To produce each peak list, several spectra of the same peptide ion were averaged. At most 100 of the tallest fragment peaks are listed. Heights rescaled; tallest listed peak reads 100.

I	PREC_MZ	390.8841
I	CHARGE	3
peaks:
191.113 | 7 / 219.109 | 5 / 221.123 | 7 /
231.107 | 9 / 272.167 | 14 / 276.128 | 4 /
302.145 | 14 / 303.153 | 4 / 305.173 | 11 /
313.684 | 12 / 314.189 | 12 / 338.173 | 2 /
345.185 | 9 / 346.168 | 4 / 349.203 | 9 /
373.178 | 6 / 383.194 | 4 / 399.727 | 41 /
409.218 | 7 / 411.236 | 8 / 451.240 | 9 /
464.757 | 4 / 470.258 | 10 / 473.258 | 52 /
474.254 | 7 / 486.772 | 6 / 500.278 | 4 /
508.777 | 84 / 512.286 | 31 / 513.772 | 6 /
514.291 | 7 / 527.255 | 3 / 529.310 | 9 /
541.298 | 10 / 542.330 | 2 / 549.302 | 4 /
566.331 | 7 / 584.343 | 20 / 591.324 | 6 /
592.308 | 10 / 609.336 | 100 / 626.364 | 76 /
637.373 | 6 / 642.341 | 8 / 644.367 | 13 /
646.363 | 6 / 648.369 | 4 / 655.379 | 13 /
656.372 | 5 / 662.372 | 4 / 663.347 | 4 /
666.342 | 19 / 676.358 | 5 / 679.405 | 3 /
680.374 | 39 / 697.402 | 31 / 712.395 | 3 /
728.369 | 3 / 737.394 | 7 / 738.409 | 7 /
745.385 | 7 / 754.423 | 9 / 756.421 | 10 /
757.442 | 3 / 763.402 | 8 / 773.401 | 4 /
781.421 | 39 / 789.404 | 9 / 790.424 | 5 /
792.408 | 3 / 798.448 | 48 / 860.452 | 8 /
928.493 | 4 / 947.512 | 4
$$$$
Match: GPAFTAPTRPR
Assignment confidence: 0.99
Modified residues: none
Molecular formula: C52H83N17O14
Monoisotopic mass: 1169.6305 Da
Explained intensity: 64%
Bond coverage: 7 of 10
Residues the ladder does not order: G1-P2, T8-R9, P10-R11
Interpreted peaks: 272.167 -> y2+ | 529.310 -> y4+ | 626.364 -> y5+ | 313.684 -> y5++ | 697.402 -> y6+ | 349.203 -> y6++ | 798.448 -> y7+ | 399.727 -> y7++ | 473.258 -> y8++ | 508.777 -> y9++ | 373.178 -> b4+ | 411.236 -> y3-NH3+ | 512.286 -> y4-NH3+ | 609.336 -> y5-NH3+ | 305.173 -> y5-NH3++ | 680.374 -> y6-NH3+ | 781.421 -> y7-NH3+ | 928.493 -> y8-NH3+ | 527.255 -> b6-H2O+ | 345.185 -> a4+ | 191.113 -> int AF-CO | 219.109 -> int AF

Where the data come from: The biological material was derived from Zea mays. The experiment used CID for fragmentation.